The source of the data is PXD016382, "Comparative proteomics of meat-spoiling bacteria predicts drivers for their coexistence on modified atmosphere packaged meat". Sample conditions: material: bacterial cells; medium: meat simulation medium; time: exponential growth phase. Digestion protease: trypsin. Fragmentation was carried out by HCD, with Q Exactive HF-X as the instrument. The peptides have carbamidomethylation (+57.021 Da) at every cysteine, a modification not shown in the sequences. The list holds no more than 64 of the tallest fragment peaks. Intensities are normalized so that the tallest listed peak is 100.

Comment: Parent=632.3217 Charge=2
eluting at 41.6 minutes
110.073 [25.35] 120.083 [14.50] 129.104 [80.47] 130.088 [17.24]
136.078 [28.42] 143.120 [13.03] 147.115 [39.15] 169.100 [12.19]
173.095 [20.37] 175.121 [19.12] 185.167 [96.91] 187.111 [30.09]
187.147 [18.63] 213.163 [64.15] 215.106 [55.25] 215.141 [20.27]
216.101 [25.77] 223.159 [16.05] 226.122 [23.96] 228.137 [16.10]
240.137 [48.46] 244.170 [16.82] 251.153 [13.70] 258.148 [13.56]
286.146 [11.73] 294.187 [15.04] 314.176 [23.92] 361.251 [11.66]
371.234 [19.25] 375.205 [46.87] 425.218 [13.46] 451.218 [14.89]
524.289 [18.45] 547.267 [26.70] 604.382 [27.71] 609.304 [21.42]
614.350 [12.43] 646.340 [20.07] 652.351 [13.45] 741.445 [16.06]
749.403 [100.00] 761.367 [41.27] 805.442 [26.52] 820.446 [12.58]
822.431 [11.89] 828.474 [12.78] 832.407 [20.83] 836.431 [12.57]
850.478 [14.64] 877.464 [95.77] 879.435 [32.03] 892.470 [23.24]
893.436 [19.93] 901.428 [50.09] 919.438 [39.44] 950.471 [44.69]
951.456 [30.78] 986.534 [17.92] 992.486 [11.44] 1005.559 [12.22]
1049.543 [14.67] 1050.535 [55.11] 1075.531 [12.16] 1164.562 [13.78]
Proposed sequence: VDVANQEDVFK, almost certain
Modified residues: none; Calculated mass: 1262.6143 Da; Precursor mass error: +11.5 ppm; Intensity explained: 23%; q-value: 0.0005; Measured neutral mass: 1262.629 Da
Peaks accounted for:
- Imm-F, 120.083
- y1-H2O, 129.104
- y1-NH3, 130.088
- y1, 147.115
- a2, 187.111
- b2, 215.106
- y2, 294.187
- b3, 314.176
- b6-H2O, 609.304
- y7, 879.435
- y8, 950.471
- y9, 1049.543
- y10, 1164.562